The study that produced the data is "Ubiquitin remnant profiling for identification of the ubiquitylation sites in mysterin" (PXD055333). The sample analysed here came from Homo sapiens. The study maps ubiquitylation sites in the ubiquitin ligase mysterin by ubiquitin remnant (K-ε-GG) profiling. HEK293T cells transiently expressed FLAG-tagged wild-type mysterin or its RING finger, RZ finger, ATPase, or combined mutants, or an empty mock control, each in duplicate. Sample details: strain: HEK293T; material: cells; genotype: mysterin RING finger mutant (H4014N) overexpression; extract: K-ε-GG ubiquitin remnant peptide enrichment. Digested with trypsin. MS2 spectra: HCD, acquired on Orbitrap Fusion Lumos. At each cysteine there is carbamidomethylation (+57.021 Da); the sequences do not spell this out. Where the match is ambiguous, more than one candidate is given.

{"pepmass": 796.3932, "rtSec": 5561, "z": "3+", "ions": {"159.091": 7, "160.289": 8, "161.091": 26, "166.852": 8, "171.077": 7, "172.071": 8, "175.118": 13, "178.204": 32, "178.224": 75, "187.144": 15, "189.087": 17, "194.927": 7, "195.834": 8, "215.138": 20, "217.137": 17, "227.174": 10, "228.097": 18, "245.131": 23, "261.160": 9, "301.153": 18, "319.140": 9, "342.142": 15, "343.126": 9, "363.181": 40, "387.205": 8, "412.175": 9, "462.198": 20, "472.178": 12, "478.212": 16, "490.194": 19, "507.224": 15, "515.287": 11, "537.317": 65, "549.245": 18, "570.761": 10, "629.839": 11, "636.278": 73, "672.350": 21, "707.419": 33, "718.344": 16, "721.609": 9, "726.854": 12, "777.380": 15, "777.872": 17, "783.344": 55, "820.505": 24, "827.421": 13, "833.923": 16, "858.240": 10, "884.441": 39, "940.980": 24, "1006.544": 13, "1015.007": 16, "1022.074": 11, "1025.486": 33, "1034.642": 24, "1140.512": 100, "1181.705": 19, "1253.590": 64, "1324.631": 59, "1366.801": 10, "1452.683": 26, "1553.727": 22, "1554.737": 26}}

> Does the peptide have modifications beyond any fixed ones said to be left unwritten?
The answer is yes: a diglycine remnant of ubiquitin on K14.

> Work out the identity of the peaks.
175.118 = y1, 363.181 = y3, 478.212 = y4, 549.245 = y5, 636.278 = y6, 783.344 = y7, 1025.486 = y8, 1140.512 = y9, 570.761 = y9(2+), 1253.590 = y10, 1324.631 = y11, 1452.683 = y12, 726.854 = y12(2+), 1553.727 = y13, 777.380 = y13(2+), 833.923 = y14(2+), 884.441 = y15(2+), 940.980 = y16(2+), 189.087 = b2, 507.224 = b5, 718.344 = y12-17(2+), 171.077 = b2-18, 228.097 = b3-18, 342.142 = b4-18, 343.126 = b4-17, 490.194 = b5-17, 161.091 = a2, 172.071 = GN internal, 187.144 = LT-28 internal, 215.138 = LT internal, 261.160 = FL internal, 301.153 = TQA internal, 319.140 = GNF internal, 1554.737 = y13 iso1

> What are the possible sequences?
  STGNFLTLTQAIDK(+114.04)FSADGMR, 99%
Likely co-fragmented peptide: LLGQFTLIGIPPAPR (2+), giving 227.174 = b2, 537.317 = y5, 707.419 = y7, 820.505 = y8, 1034.642 = y10, 1181.705 = y11